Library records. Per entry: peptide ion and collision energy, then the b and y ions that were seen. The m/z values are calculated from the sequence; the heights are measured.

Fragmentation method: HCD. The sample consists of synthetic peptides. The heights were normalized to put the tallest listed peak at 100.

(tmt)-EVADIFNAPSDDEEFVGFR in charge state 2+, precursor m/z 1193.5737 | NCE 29
175.119 9 y1
322.187 2 y2
359.213 30 b1
379.209 11 y3
458.281 27 b2
478.277 5 y4
529.318 20 b3
625.346 13 y5
644.345 100 b4
754.388 11 y6
757.429 49 b5
883.431 37 y7
904.498 33 b6
998.458 33 y8
1018.541 40 b7
1089.578 66 b8
1113.485 3 y9
1186.631 2 b9
1200.517 5 y10
1273.663 1 b10
1297.570 71 y11
1368.607 26 y12
1388.690 13 b11
1482.650 26 y13
1503.716 12 b12
1629.718 33 y14
1632.759 3 b13
1742.802 30 y15
1761.802 4 b14
1857.829 9 y16
1908.870 2 b15
1928.866 12 y17

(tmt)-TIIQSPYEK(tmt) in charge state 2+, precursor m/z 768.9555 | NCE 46
331.218 100 b1
376.276 27 y1
444.302 61 b2
505.318 15 y2
557.386 28 b3
668.382 6 y3
685.445 15 b4
765.434 19 y4
772.477 3 b5
852.466 6 y5
980.525 1 y6

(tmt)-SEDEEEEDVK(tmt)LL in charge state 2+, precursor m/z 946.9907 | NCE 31
317.202 10 b1
446.245 17 b2
561.272 85 b3
602.444 33 y3
690.314 26 b4
701.512 90 y4
819.357 19 b5
824.901 100 b10 2+
881.443 72 b11 2+
945.582 16 y6
1074.624 13 y7
1077.442 16 b7
1192.469 55 b8
1203.667 9 y8
1291.537 13 b9
1332.710 25 y9
1447.737 7 y10

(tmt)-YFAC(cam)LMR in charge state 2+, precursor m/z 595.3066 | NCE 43
175.119 100 y1
290.141 3 y4 2+
306.159 12 y2
393.234 51 b1
419.243 10 y3
540.302 57 b2
579.274 10 y4
611.339 75 b3
650.311 14 y5
771.370 71 b4
797.380 22 y6
884.454 11 b5

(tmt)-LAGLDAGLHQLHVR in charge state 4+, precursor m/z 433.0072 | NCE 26
175.119 5 y1
263.821 2 y6 3+
274.187 4 y2
301.515 1 y7 3+
320.523 5 y8 3+
343.254 9 b1
344.202 15 y9 3+
382.544 10 y10 3+
395.228 33 y6 2+
411.246 7 y3
414.291 13 b2
420.239 1 y11 3+
451.770 8 y7 2+
471.313 100 b3
480.280 45 y8 2+
515.799 46 y9 2+
524.330 9 y4
573.312 74 y10 2+
584.397 24 b4
629.854 2 y11 2+
652.389 15 y5
658.365 2 y12 2+
699.424 24 b5
789.448 8 y6
827.482 2 b7

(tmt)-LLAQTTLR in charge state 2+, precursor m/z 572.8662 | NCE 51
175.119 91 y1
288.203 18 y2
343.254 100 b1
389.251 6 y3
456.338 96 b2
490.298 4 y4
527.375 68 b3
618.357 2 y5
655.434 26 b4
689.394 5 y6
756.482 4 b5
802.478 4 y7

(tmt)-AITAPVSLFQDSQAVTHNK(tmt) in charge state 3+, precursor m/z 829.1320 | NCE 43
301.207 26 b1
314.192 12 y3 2+
364.716 4 y4 2+
376.276 24 y1
414.291 22 b2
449.769 1 y6 2+
490.319 51 y2
515.339 39 b3
586.376 100 b4
627.378 27 y3
683.429 6 b5
728.425 28 y4
782.497 19 b6
827.494 9 y5
869.529 26 b7
898.531 7 y6
982.613 10 b8
1113.621 3 y8
1129.682 4 b9
1228.648 2 y9
1356.707 1 y10

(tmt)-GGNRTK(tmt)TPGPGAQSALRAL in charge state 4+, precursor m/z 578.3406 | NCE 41
132.102 14 y1
203.139 10 y2
287.192 7 b1
307.682 12 b4 2+
344.213 10 b2
359.240 14 y3
391.908 10 b7 3+
424.259 2 b8 3+
443.266 36 b9 3+
458.256 7 b3
472.324 33 y4
475.617 12 b10 3+
492.285 10 y10 2+
494.624 43 b11 3+
518.304 38 b12 3+
536.835 2 b6 2+
543.361 36 y5
560.990 62 b13 3+
569.322 14 y12 2+
587.359 12 b7 2+
590.000 69 b14 3+
613.679 40 b15 3+
614.357 12 b4
630.393 100 y6
635.885 5 b8 2+
651.374 19 b16 3+
656.383 26 y17 3+
664.396 26 b9 2+
675.390 7 y18 3+
703.408 7 b17 3+
712.922 2 b10 2+
715.405 5 b5
741.433 38 b11 2+
758.452 38 y7
776.952 14 b12 2+
798.475 5 y14 2+
829.489 14 y8
840.981 7 b13 2+
848.999 2 y15 2+
884.497 7 b14 2+
886.510 31 y9
983.563 14 y10
1040.585 10 y11
1137.637 19 y12
1238.685 2 y13

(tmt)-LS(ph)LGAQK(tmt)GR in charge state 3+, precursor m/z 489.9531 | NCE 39
175.119 62 y1
232.140 16 y2
295.203 15 y3 2+
343.254 66 b1
359.232 16 y4 2+
394.751 22 y5 2+
423.261 57 y6 2+
479.803 100 y7 2+
510.253 10 b2
647.370 5 b8 2+
680.358 10 b4
717.457 3 y4
845.515 15 y6

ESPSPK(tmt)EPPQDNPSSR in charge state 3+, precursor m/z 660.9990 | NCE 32
175.119 4 y1
217.082 6 b2
446.236 13 y4
450.712 13 y8 2+
492.764 4 b7 2+
499.239 100 y9 2+
560.279 18 y5
675.306 13 y6
742.389 5 y11 2+
790.915 63 y12 2+
803.364 7 y7
834.431 13 y13 2+
855.477 7 b6
882.958 29 y14 2+
900.417 42 y8
984.520 18 b7
997.470 71 y9
1126.512 6 y10